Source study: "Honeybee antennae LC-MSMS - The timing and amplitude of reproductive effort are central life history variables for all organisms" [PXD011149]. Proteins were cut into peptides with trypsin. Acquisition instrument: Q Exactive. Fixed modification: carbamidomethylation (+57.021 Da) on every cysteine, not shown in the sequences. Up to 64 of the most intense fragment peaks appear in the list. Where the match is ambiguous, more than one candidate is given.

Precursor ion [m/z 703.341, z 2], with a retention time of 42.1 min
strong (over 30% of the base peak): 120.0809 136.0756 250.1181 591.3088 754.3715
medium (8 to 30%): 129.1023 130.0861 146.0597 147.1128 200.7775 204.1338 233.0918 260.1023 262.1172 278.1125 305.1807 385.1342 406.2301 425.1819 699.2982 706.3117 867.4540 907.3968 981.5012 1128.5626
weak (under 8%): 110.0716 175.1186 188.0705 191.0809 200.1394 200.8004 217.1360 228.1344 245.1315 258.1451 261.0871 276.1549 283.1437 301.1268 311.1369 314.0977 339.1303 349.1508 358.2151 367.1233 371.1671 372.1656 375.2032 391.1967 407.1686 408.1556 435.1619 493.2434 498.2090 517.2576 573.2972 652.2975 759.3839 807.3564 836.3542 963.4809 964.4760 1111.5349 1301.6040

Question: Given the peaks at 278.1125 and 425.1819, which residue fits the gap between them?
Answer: The two peaks differ by 147.0694; this matches phenylalanine (F), residue mass 147.0684.

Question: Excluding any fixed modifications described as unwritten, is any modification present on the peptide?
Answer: No, none.

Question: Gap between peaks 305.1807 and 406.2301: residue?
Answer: That is a gap of 101.0494, so it matches threonine (T) (residue mass 101.0477).

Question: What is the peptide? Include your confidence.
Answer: NYFNLYGQTTGK
Probability correct: 0.99

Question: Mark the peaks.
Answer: 120.08 is immonium F | 129.10 is y1-H2O | 130.09 is y1-NH3 | 136.08 is immonium Y | 147.11 is y1 | 200.14 is int(NL-CO) | 204.13 is y2 | 228.13 is int(NL) | 250.12 is a2 | 260.10 is b2-H2O | 261.09 is b2-NH3 | 262.12 is int(FN) | 278.11 is b2 | 283.14 is int(YF-CO) | 305.18 is y3 | 311.14 is int(YF) | 349.15 is int(YGQ) | 375.20 is int(FNL) | 391.20 is int(NLY) | 406.23 is y4 | 407.17 is b3-H2O | 408.16 is b3-NH3 | 425.18 is b3 | 517.26 is y5-NH3 | 573.30 is y6-H2O | 591.31 is y6 | 754.37 is y7 | 867.45 is y8 | 963.48 is y9-H2O | 964.48 is y9-NH3 | 981.50 is y9 | 1111.53 is y10-NH3 | 1128.56 is y10

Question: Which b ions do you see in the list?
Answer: b2 and b3.

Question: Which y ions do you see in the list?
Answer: y1, y2, y3, y4, y6, y7, y8, y9 and y10.